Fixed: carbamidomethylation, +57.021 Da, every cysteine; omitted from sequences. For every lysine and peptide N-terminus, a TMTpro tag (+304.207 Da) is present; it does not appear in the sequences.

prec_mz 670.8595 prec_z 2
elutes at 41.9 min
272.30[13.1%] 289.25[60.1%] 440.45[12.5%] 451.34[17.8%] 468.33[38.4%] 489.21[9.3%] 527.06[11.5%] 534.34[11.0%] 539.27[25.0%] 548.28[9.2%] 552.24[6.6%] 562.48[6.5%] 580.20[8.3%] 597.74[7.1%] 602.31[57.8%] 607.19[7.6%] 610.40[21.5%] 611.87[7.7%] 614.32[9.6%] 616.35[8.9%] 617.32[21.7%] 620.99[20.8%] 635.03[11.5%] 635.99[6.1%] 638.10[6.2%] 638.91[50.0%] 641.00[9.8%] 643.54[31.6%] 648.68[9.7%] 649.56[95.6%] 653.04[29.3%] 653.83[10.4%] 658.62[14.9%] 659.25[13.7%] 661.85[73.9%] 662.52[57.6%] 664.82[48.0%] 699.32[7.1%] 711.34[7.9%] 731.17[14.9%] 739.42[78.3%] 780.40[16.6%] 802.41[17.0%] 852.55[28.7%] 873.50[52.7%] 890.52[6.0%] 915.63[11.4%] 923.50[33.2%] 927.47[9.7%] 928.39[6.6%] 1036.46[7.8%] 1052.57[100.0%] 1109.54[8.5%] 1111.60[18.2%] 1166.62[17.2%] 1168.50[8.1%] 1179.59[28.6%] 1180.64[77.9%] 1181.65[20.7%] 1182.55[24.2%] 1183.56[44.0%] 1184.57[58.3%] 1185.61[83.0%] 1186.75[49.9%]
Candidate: YAAELAENR [near certain]
Modifications: only the fixed ones | Molecular formula: C52[13C]7H94N14[15N]2O19 | Calculated mass: 1339.7057 Da | Precursor mass error: -0.9 ppm | Intensity explained: 37% | Backbone bonds with an ion: 8 of 8 | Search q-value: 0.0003 | Protein match: Receptor-type tyrosine-protein phosphatase eta (PTPRJ, Q12913) | Residues: 1058-1066 | Species: Homo sapiens | Order not fixed by the main ion series: none
Peak identities:
272.30[13.1%][n/a] 289.25[60.1%][y2] 440.45[12.5%][a1] 451.34[17.8%][n/a] 468.33[38.4%][b1] 489.21[9.3%][y4] 527.06[11.5%][n/a] 534.34[11.0%][n/a] 539.27[25.0%][b2] 548.28[9.2%][n/a] 552.24[6.6%][n/a] 562.48[6.5%][n/a] 580.20[8.3%][n/a] 597.74[7.1%][n/a] 602.31[57.8%][y5] 607.19[7.6%][n/a] 610.40[21.5%][b3] 611.87[7.7%][n/a] 614.32[9.6%][n/a] 616.35[8.9%][n/a] 617.32[21.7%][n/a] 620.99[20.8%][n/a] 635.03[11.5%][n/a] 635.99[6.1%][n/a] 638.10[6.2%][n/a] 638.91[50.0%][n/a] 641.00[9.8%][n/a] 643.54[31.6%][n/a] 648.68[9.7%][n/a] 649.56[95.6%][n/a] 653.04[29.3%][n/a] 653.83[10.4%][n/a] 658.62[14.9%][n/a] 659.25[13.7%][n/a] 661.85[73.9%][precursor-H2O^2+] 662.52[57.6%][n/a] 664.82[48.0%][n/a] 699.32[7.1%][n/a] 711.34[7.9%][a4] 731.17[14.9%][n/a] 739.42[78.3%][b4] 780.40[16.6%][n/a] 802.41[17.0%][y7] 852.55[28.7%][b5] 873.50[52.7%][y8] 890.52[6.0%][n/a] 915.63[11.4%][n/a] 923.50[33.2%][b6] 927.47[9.7%][n/a] 928.39[6.6%][n/a] 1036.46[7.8%][n/a] 1052.57[100.0%][b7] 1109.54[8.5%][n/a] 1111.60[18.2%][n/a] 1166.62[17.2%][b8] 1168.50[8.1%][n/a] 1179.59[28.6%][n/a] 1180.64[77.9%][n/a] 1181.65[20.7%][n/a] 1182.55[24.2%][n/a] 1183.56[44.0%][n/a] 1184.57[58.3%][n/a] 1185.61[83.0%][n/a] 1186.75[49.9%][n/a]

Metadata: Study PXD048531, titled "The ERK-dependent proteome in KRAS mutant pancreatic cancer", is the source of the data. Derived from Homo sapiens. Sample details: material: cultured cells; health: pancreatic ductal adenocarcinoma (KRAS mutant); extract: total peptides (global proteome); multiplexed conditions: SCH772984 1 uM vs vehicle (DMSO), 1 h and 24 h; fraction: 8. Peptides were produced with trypsin as the protease. Instrument used: Orbitrap Fusion Lumos. Fragmentation used: CID. The fragment scans are low resolution (about ±0.5 m/z).